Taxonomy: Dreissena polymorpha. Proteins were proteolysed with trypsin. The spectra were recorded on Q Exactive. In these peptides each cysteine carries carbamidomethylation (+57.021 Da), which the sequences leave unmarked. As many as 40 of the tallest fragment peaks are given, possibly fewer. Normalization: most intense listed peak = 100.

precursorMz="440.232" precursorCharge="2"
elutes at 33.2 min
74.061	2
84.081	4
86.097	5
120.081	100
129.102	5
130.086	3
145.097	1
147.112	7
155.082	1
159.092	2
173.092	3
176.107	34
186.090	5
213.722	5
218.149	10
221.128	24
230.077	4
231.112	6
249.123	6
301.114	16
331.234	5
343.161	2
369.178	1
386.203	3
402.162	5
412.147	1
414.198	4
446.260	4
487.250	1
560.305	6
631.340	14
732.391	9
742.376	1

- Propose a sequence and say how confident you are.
  FTANDIAK
Reliability: firm

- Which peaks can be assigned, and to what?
  120.081 [imm. F], 221.128 [a2], 301.114 [internal-AND], 631.340 [y6], 218.149 [y2], 732.391 [y7], 147.112 [y1], 560.305 [y5], 249.123 [b2], 231.112 [b2-H2O], 402.162 [internal-TAND], 331.234 [y3], 86.097 [imm. L/I], 129.102 [y1-H2O], 230.077 [internal-ND], 446.260 [y4], 84.081 [imm. K-NH3], 414.198 [internal-ANDI], 173.092 [internal-TA], 130.086 [y1-NH3], 74.061 [imm. T], 343.161 [internal-NDI], 145.097 [internal-TA-CO], 155.082 [internal-TA-H2O]

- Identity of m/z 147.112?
  m/z 147.112: y1, the last residue (K), charge 1+.